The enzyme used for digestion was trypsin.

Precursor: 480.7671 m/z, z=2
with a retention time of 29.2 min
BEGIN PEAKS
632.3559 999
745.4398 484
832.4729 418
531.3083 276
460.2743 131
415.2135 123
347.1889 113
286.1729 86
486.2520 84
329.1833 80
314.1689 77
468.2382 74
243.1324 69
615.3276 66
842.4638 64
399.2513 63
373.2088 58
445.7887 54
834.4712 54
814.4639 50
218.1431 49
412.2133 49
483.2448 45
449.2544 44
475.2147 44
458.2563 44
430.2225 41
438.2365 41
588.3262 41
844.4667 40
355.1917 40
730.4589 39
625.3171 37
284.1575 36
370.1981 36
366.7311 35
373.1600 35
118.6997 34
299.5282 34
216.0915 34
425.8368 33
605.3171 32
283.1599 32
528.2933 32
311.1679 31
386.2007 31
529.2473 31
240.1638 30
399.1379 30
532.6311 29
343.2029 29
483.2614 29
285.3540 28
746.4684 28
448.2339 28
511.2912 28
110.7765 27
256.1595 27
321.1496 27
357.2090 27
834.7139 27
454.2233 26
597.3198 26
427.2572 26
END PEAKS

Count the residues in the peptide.
It contains 9 residues.

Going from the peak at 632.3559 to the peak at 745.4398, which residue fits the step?
The spacing of 113.0839 matches leucine or isoleucine (L/I), whose residue mass is 113.0841.

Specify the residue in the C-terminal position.
Lysine, i.e. K.

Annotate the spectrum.
m/z 347.1889: y3 +EAK
m/z 460.2743: y4 +L
m/z 531.3083: y5 +A
m/z 632.3559: y6 +T
m/z 745.4398: y7 +I
m/z 832.4729: y8 +S
m/z 329.1833: b3 +[Carbamidomethyl]-ASI
m/z 430.2225: b4 +T
m/z 615.3276: y6-NH3
m/z 814.4639: y8-H2O
m/z 311.1679: b3-H2O
m/z 412.2133: b4-H2O
m/z 483.2448: b5-H2O
m/z 243.1324: internal LE
m/z 286.1729: internal ITA
m/z 314.1689: internal ALE
m/z 415.2135: internal TALE

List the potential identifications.
[Carbamidomethyl]-ASITALEAK
How sure: probable

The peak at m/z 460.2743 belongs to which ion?
The ion at m/z 460.2743 is y4, corresponding to the last 4 residues (LEAK), charge 1+.

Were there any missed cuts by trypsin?
Count: 0.

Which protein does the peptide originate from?
Myosin-9 (MYH9, P35579), residues 1807 to 1815.

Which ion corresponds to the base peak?
The m/z 632.3559 peak is y6, meaning the last 6 residues (TALEAK), charge 1+.